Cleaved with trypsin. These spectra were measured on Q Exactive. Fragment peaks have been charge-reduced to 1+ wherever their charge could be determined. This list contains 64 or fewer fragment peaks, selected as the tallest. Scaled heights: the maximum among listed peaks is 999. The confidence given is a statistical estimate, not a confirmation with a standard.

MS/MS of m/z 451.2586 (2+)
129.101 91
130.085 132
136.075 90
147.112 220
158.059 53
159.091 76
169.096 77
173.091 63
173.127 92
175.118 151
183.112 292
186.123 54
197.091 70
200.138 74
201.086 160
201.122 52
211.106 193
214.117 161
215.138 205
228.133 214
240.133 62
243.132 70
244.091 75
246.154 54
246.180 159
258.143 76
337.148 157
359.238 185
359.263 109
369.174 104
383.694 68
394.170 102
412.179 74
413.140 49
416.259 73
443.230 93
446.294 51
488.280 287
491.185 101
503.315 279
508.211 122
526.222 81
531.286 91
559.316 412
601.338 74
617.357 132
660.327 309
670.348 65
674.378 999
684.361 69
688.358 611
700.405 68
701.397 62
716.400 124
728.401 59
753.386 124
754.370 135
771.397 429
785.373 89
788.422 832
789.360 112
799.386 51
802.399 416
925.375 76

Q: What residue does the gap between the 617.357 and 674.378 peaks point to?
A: The gap comes to 57.021. The residue that fits is glycine (G), residue mass 57.021.

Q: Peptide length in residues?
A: It has 9 residues.

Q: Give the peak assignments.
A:
147.112	y1
246.180	y2
359.263	y3
446.294	y4
503.315	y5
617.357	y6
674.378	y7
788.422	y8
228.133	b2
129.101	y1-H2O
130.085	y1-NH3
215.138	y4-NH3++
771.397	y8-NH3
211.106	b2-NH3
526.222	b6-NH3
200.138	a2
240.133	internal GSL-H2O
258.143	internal GSL

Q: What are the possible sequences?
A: LNGNGSLVK (0.99)

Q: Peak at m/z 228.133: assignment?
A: At m/z 228.133: b2, corresponding to the first 2 residues (LN), charge 1+.